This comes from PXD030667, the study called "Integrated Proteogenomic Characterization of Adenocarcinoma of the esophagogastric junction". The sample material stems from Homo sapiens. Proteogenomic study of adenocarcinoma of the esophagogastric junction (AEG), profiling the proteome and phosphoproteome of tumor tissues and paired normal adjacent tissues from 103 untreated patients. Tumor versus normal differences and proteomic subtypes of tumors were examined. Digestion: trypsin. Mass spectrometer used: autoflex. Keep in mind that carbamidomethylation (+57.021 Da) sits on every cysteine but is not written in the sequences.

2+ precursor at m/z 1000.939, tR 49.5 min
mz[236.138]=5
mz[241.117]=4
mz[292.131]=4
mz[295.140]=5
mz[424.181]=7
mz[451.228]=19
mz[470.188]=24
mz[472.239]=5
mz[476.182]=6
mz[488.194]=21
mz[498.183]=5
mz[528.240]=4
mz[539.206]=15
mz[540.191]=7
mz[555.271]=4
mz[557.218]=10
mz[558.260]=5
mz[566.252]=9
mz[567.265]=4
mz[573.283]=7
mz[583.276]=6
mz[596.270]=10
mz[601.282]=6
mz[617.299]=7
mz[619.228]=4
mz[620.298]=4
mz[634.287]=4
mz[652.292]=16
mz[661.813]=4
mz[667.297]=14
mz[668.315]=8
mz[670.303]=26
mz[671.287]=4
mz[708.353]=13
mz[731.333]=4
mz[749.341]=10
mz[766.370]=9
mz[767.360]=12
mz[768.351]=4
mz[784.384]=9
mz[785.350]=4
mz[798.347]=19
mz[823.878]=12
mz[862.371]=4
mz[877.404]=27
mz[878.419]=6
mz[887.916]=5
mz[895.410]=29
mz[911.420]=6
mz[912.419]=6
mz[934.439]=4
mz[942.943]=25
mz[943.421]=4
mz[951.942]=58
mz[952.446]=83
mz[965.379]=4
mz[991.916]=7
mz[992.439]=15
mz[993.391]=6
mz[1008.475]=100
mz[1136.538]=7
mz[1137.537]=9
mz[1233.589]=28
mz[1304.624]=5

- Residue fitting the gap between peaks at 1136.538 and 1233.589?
  The two peaks differ by 97.051; this matches proline (P), residue mass 97.053.

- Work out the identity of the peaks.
  451.228 [y3], 566.252 [y4], 667.297 [y5], 798.347 [y6], 911.420 [y7], 1008.475 [y8], 1136.538 [y9], 1233.589 [y10], 617.299 [y10^2+], 488.194 [b4], 601.282 [b5], 993.391 [b8], 708.353 [y12-H3PO4^2+], 241.117 [b2-NH3], 470.188 [b4-H2O], 583.276 [b5-H2O], 670.303 [b6-H3PO4], 767.360 [b7-H3PO4], 895.410 [b8-H3PO4], 573.283 [a5], 951.942 [precursor-H3PO4^2+], 991.916 [precursor-H2O^2+], 472.239 [internal-KDDL], 558.260 [internal-PLMTD], 912.419 [y7 13C], 952.446 [precursor-H3PO4^2+ 13C], 1137.537 [y9 13C]

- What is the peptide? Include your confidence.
  - EKDDLS[Phospho]PQPLMTDFER (confidence 99%)

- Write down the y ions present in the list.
  y3, y4, y5, y6, y7, y8, y9 and y10.

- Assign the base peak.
  The ion y8 accounts for m/z 1008.475: the last 8 residues (PLMTDFER), charge 1+.

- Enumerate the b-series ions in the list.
  b4, b5 and b8.

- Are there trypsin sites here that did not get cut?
  1 missed: after K2.